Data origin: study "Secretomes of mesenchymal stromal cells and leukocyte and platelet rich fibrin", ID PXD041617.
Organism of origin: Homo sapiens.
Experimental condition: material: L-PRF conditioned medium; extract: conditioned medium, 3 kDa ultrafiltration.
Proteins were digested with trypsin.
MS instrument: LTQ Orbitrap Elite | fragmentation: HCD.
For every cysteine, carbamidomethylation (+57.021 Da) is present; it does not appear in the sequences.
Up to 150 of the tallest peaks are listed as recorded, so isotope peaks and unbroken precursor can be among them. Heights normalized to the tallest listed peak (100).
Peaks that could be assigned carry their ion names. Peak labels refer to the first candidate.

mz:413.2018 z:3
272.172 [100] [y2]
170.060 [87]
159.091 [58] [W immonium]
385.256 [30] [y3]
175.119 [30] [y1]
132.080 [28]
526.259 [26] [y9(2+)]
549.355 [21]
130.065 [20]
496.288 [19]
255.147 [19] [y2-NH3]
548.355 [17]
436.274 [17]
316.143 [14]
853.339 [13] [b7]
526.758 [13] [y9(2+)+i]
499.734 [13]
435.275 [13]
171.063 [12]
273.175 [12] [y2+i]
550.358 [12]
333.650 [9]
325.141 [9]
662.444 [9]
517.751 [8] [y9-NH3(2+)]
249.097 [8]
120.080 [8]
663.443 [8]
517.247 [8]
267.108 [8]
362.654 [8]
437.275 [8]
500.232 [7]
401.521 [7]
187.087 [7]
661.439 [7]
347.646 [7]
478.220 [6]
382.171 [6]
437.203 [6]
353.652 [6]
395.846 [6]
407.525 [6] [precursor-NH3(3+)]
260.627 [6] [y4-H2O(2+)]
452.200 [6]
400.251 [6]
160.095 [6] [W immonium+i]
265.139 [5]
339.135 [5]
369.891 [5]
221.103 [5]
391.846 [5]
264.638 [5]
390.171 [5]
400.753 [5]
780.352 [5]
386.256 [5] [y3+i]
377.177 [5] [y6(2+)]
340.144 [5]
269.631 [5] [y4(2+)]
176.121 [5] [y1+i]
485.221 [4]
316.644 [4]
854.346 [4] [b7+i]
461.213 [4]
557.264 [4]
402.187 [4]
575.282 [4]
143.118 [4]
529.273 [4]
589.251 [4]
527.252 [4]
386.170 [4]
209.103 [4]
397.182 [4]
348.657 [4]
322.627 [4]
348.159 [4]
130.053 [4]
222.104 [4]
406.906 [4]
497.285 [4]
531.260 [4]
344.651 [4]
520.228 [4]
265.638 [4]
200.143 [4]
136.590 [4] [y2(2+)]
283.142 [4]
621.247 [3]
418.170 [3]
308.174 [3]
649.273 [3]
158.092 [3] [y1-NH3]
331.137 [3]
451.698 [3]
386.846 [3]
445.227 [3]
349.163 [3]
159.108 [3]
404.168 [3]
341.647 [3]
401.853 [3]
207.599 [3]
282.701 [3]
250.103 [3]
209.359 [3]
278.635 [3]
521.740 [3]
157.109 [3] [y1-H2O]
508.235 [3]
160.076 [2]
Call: WLQGSQELPR plus an aluminium ion in place of three protons (+23.958 Da), site not determined
Confidence in the match: 0.90